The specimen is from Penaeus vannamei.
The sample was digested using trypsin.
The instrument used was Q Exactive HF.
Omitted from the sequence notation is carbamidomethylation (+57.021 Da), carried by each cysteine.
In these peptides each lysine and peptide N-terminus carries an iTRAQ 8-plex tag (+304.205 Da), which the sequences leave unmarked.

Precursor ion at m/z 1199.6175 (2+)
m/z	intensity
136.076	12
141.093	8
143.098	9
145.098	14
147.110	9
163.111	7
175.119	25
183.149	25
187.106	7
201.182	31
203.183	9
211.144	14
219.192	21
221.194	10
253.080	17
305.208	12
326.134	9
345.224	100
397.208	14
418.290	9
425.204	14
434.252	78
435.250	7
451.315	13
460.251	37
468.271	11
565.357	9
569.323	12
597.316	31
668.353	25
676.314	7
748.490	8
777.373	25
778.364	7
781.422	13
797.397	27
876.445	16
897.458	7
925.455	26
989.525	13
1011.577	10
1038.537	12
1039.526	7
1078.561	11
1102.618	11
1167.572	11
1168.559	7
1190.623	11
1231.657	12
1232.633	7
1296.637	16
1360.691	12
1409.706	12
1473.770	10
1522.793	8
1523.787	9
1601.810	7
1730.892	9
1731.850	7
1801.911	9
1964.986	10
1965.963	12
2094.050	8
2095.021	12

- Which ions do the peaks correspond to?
  175.12 y1+ +R | 345.22 y3+ +GL | 460.25 y4+ +D | 777.37 y7+ +TTD | 876.45 y8+ +V | 989.53 y9+ +L | 1102.62 y10+ +L | 1231.66 y11+ +E | 1360.69 y12+ +E | 1473.77 y13+ +L | 1730.89 y15+ +EQ | 1801.91 y16+ +A | 1964.99 y17+ +Y | 434.25 b1+ +E | 597.32 b2+ +Y | 668.35 b3+ +A | 797.40 b4+ +E | 925.46 b5+ +Q | 1038.54 b6+ +L | 1167.57 b7+ +E | 1296.64 b8+ +E | 1409.71 b9+ +L | 1522.79 b10+ +L | 569.32 a2+ | 897.46 a5+ | 1190.62 prec-H2O++ | 136.08 imm Y | 1523.79 b10+ iso1

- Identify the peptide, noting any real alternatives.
  EYAEQLEELLVTTDDGLR
P(correct): 0.99

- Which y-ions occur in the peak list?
  y1, y3, y4, y7, y8, y9, y10, y11, y12, y13, y15, y16 and y17.

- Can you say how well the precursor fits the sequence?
  The theoretical m/z is 1199.6182, which gives an error of -0.6 ppm.

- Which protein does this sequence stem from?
  Phosphorylase b kinase regulatory subunit (C7M84_013527, A0A3R7QP64), residues 350 to 367.

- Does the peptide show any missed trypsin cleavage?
  None were missed.